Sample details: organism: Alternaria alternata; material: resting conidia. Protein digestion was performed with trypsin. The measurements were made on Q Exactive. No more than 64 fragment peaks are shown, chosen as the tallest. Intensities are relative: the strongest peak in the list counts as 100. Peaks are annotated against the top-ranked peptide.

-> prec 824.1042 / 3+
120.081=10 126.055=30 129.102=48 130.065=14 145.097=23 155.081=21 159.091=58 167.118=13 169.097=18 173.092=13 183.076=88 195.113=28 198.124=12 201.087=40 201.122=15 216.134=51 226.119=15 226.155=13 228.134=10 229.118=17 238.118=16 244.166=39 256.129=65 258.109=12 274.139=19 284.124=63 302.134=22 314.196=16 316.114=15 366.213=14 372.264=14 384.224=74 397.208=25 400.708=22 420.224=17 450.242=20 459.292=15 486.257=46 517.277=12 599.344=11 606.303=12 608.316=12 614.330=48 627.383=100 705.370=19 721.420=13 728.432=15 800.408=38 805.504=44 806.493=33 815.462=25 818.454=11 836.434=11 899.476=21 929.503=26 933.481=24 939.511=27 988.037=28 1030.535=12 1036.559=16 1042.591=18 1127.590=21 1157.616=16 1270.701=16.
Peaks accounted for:
244.166,y2
372.264,y3
459.292,y4
627.383,y6
314.196,y6^2
728.432,y7
815.462,y8
929.503,y9
1042.591,y10
1157.616,y11
1270.701,y12
939.511,y17^2
988.037,y18^2
1036.559,y19^2
201.087,b2
302.134,b3
129.102,y1-H2O
226.155,y2-H2O
183.076,b2-H2O
284.124,b3-H2O
173.092,a2
274.139,a3
167.118,PP-CO internal
169.097,PA internal
195.113,PP internal
198.124,PQ-CO internal
201.122,LD-CO internal
216.134,SK internal
226.119,PQ internal
228.134,LN internal
229.118,LD internal
238.118,PAS-H2O internal
256.129,PAS internal
384.224,PASK internal
420.224,PPPQ internal
517.277,PPPPQ internal
606.303,PPPQW internal
608.316,PPQWV internal
614.330,PPPPPQ internal
705.370,PPPQWV internal
159.091,Imm-W
Plausible peptides:
  (+42.01)-SATPPPPPQWVLDLNSTPASKPK - very strong
Modifications: acetylation on the N-terminus | Cleavages seen: 15 of 22 | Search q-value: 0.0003 | Stretches of unproven order: S1-A2, P7-V11, P18-A19, P22-K23